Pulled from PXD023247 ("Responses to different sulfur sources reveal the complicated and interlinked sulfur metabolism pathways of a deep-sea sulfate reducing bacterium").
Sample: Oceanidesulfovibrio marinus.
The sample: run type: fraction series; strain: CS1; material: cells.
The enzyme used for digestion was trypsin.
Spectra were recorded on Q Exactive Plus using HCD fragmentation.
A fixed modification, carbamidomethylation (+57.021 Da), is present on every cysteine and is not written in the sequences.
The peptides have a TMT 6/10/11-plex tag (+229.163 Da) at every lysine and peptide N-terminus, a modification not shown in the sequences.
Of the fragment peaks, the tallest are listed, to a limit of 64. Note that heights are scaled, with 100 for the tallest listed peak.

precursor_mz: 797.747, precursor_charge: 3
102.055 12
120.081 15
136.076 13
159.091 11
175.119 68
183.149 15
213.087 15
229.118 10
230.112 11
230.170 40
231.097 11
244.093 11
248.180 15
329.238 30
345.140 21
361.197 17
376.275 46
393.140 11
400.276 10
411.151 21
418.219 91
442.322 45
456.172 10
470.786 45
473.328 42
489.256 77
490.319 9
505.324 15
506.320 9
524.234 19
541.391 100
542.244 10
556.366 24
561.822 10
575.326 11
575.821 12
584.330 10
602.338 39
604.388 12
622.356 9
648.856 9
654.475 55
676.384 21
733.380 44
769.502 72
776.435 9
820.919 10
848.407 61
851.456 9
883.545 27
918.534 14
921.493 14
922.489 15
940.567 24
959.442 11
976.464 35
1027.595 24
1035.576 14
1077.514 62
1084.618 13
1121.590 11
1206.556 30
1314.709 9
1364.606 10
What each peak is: 175.119: y1, 361.197: y2, 418.219: y3, 489.256: y4, 602.338: y5, 733.380: y6, 848.407: y7, 976.464: y8, 1077.514: y9, 1206.556: y10, 329.238: b1, 442.322: b2, 541.391: b3, 654.475: b4, 769.502: b5, 883.545: b6, 940.567: b7, 1027.595: b8, 1084.618: b9, 1314.709: b11, 959.442: y8-17, 213.087: int. TE-18, 229.118: int. LD, 230.112: int. TQ, 231.097: int. TE, 244.093: int. QD, 345.140: int. TQD, 102.055: immonium E, 159.091: immonium W, 230.170: cleaved tag
Suggested sequence: VLVLDNGSGTETQDMLAGWR
Posterior probability: 0.99
Lower-ranked matches: -
PTMs: only the fixed ones
Chemical formula: C100[13C]4H168N27[15N]O34S
Intensity explained: 67%
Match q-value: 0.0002
Neutral mass: 2390.219 Da